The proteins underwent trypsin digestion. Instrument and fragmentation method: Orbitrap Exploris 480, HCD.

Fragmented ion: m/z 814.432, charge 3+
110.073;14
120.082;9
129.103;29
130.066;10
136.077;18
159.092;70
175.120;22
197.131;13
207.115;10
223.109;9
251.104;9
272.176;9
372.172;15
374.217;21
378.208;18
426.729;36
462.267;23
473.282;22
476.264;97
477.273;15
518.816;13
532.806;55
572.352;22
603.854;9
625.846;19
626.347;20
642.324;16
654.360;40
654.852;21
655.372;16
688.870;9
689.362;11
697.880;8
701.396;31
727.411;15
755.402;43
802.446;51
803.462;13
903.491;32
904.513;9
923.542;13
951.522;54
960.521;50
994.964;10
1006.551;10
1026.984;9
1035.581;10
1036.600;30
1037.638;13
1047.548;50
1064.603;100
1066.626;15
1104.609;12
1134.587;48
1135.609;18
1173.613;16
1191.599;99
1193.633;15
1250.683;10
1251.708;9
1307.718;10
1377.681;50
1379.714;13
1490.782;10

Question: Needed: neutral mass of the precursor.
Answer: In daltons, 2440.274, from (m/z − 1.00728) × 3.

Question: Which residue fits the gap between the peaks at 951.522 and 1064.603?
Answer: Peak-to-peak difference 113.081; matches leucine or isoleucine (L/I), residue mass 113.084.

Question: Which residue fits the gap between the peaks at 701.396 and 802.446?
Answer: The residue mass of threonine (T) is 101.048, which matches the gap of 101.050.

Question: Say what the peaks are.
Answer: 175.120: y(1), 374.217: y(3), 473.282: y(4), 572.352: y(5), 701.396: y(6), 802.446: y(7), 903.491: y(8), 960.521: y(9), 1047.548: y(10), 1134.587: y(11), 1191.599: y(12), 1377.681: y(13), 1490.782: y(14), 1035.581: y(19)(2+), 372.172: b(3), 642.324: b(5), 755.402: b(6), 378.208: b(6)(2+), 426.729: b(7)(2+), 951.522: b(8), 476.264: b(8)(2+), 1064.603: b(9), 532.806: b(9)(2+), 1250.683: b(10), 625.846: b(10)(2+), 1307.718: b(11), 654.360: b(11)(2+), 697.880: b(12)(2+), 1173.613: y(12)-H2O, 688.870: b(12)-H2O(2+), 689.362: b(12)-NH3(2+), 207.115: a(2), 197.131: int. PV, 110.073: Imm-H, 120.082: Imm-F, 159.092: Imm-W, 626.347: b(10)(2+) 13C

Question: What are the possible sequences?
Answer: {"SFHNRIPVIWGSSGTTEVVAQR": "secure, 99%"}

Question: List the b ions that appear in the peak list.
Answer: b3, b5, b6, b7, b8, b9, b10, b11 and b12.